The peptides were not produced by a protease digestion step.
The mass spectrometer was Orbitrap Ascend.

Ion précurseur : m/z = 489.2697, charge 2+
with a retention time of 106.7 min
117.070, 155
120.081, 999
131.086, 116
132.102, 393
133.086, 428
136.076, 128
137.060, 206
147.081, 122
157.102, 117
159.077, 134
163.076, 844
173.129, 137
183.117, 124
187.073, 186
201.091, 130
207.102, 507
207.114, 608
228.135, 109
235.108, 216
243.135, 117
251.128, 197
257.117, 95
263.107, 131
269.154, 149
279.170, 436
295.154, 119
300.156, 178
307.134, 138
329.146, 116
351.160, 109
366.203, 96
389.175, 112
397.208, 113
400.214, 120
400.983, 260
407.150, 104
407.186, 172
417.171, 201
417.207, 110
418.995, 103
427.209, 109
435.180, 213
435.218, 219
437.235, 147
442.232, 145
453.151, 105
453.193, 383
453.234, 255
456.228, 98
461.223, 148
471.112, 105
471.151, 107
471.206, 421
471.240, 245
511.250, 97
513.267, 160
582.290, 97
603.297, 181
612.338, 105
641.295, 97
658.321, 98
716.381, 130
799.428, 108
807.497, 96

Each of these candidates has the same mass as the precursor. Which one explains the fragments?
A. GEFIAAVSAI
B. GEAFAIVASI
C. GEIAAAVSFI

C
The b and y ions that match come to 2 for A, 2 for B and 8 for C.

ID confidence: 99%
Fragment annotation:
immonium F	120.081
y1	132.102
a2	159.077
b2	187.073
y2	279.170
b3	300.156
y3	366.203
b5	442.232
b6	513.267
b7	612.338